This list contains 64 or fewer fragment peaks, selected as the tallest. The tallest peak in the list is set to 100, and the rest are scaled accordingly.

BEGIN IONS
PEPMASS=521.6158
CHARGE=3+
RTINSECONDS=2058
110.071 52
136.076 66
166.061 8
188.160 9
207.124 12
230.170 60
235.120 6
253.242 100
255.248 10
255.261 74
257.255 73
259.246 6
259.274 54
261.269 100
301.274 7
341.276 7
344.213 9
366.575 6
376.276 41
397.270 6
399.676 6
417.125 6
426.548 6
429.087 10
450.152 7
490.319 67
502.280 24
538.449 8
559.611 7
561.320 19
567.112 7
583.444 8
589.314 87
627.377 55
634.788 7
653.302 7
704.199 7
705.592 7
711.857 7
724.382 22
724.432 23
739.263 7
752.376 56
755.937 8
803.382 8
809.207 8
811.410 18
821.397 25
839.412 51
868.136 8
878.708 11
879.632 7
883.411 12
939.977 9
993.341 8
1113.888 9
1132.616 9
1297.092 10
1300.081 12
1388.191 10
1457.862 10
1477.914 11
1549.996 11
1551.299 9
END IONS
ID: [TMT6plex]-NTGSYSPHNK[TMT6plex] (99%)
Elemental formula: C62[13C]8H109N17[15N]2O21
Calculated monoisotopic mass: 1561.8254 Da
Explained intensity: 47%
Backbone bonds with an ion: 8 of 9
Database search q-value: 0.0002
Protein: Enhancer of rudimentary homolog (MGAL_10B045026, A0A8B6H5I3)
Taxon: Mytilus galloprovincialis
Precursor neutral mass: 1561.826 Da
Peak identities: 589.314: b4 | 490.319: y2 | 136.076: Y immonium | 230.170: tag ion | 752.376: b5 | 627.377: y3 | 110.071: H immonium | 839.412: b6 | 376.276: y1 | 821.397: b6-H2O | 502.280: b3 | 724.432: y4 | 724.382: a5 | 561.320: a4 | 811.410: a6 | 344.213: b1

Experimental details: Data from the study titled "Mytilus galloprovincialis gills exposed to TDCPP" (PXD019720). Species: Mytilus galloprovincialis. Recorded for this sample: run type: fraction series; material: gills; mixed conditions: control, solvent control (acetone) and TDCPP 10 µg/L at 7 and 28 days; extract: high pH reversed-phase peptide fraction; fraction: fraction 7. The proteins were cleaved with trypsin. The instrument was LTQ Orbitrap Elite.